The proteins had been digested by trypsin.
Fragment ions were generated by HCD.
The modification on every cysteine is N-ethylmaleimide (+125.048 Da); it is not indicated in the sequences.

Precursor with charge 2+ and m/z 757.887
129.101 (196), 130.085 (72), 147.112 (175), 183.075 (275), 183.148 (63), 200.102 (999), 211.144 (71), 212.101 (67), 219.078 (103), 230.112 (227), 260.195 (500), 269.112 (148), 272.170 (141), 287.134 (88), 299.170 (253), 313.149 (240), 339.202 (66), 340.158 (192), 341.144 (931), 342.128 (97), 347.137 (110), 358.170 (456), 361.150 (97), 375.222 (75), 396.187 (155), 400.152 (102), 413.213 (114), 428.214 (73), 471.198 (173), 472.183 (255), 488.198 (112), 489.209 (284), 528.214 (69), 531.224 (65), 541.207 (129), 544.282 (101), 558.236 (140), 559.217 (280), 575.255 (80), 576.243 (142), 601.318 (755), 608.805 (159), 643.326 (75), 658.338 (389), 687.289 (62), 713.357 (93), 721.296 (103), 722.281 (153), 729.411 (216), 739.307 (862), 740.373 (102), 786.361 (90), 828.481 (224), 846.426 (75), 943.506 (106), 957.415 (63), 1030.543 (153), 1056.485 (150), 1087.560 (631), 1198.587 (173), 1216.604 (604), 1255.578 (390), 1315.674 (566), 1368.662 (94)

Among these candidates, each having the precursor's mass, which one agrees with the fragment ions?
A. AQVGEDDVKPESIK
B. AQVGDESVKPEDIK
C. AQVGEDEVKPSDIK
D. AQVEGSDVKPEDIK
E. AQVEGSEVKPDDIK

Answer: D (AQVEGSDVKPEDIK). Matched b and y fragment ions: 11 for A, 16 for B, 12 for C, 21 for D and 16 for E.

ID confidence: 0.99
Peak labels: 129.101 is y1-H2O, 130.085 is y1-NH3, 147.112 is y1, 183.075 is b2-NH3, 200.102 is b2, 260.195 is y2, 299.170 is b3, 342.128 is internal PED, 375.222 is y3, 428.214 is b4, 544.282 is y10++, 601.318 is y5, 608.805 is y11++, 658.338 is y12++, 687.289 is b7, 713.357 is y13-H2O++, 729.411 is y6, 786.361 is b8, 828.481 is y7, 943.506 is y8, 1030.543 is y9, 1087.560 is y10, 1198.587 is y11-H2O, 1216.604 is y11, 1255.578 is b12, 1315.674 is y12, 1368.662 is b13